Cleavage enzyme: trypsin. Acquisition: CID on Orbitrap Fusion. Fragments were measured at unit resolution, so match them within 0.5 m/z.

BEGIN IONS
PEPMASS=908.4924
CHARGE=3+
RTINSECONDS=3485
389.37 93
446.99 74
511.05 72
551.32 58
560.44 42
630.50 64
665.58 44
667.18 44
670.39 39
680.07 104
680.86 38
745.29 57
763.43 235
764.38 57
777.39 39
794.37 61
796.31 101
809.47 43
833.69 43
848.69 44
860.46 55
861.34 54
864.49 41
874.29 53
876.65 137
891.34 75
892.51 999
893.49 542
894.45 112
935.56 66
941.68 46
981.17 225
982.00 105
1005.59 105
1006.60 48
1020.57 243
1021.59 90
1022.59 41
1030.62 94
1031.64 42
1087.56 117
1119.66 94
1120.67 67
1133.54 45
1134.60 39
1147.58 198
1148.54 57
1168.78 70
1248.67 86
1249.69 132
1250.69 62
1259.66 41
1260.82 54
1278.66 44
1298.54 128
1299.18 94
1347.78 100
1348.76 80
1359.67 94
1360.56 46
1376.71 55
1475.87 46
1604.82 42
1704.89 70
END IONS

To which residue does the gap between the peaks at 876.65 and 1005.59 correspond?
The peaks are 128.94 apart, matching glutamate (E) with residue mass 129.04.

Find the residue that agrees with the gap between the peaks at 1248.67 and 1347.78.
The interval measures 99.11 and matches valine (V), residue mass 99.07.

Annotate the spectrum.
y3 +ITR: 389.37
y7: 892.51
y7^2+: 446.99
y8 +K: 1020.57
y8^2+: 511.05
y9 +V: 1119.66
y9^2+: 560.44
y10 +E: 1248.67
y11 +V: 1347.78
y14^2+ +GSV: 796.31
y17^2+ +LEQ: 981.17
y18^2+ +V: 1030.62
y19^2+ +L: 1087.56
y23^2+: 1298.54
b5: 551.32
b7 +LV: 763.43
b8 +L: 876.65
b9 +E: 1005.59
b10 +Q: 1133.54
b13 +GSV: 1376.71
b14 +V: 1475.87
b15 +E: 1604.82
y6-H2O: 777.39
b12-H2O: 1259.66
b12-H2O^2+: 630.50
b13-H2O^2+: 680.07
a12: 1249.69
b7 iso1: 764.38
y7 iso1: 893.49
b9 iso1: 1006.60
y8 iso1: 1021.59
y9 iso1: 1120.67
b10 iso1: 1134.60
y11 iso1: 1348.76

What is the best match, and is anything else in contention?
KGSYDLVLEQGSVVEVKPQYDITR (99%)

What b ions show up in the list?
b5, b7, b8, b9, b10, b13, b14 and b15.